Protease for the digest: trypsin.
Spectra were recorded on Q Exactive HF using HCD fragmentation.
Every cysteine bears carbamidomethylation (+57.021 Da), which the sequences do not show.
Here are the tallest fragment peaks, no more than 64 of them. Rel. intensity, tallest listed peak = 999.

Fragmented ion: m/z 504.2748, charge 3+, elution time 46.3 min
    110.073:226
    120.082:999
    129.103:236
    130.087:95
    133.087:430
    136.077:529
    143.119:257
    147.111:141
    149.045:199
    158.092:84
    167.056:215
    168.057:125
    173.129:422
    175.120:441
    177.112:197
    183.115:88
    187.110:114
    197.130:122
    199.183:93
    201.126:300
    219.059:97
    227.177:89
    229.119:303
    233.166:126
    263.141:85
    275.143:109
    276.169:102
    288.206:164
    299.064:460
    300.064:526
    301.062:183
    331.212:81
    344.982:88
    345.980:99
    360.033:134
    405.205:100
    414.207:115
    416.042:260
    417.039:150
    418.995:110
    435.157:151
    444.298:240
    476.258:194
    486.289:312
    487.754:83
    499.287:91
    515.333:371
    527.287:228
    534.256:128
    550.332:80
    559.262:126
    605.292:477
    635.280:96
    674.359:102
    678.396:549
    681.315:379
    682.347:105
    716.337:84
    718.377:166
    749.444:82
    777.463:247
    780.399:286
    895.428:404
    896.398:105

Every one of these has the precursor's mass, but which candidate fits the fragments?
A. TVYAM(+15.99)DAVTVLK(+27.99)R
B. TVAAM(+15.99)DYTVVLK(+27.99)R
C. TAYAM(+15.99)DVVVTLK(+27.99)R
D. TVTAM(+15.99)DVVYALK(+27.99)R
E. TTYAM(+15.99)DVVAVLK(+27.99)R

D, that is, TVTAM(+15.99)DVVYALK(+27.99)R.

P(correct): 0.90
Matched peaks: 136.077 is imm Y, 158.092 is y1-NH3, 173.129 is a2, 175.120 is y1, 183.115 is b2-H2O, 201.126 is b2, 331.212 is y2, 435.157 is int(TAM(+15.99)D), 444.298 is y3, 515.333 is y4, 635.280 is b6, 678.396 is y5, 716.337 is b7-H2O, 777.463 is y6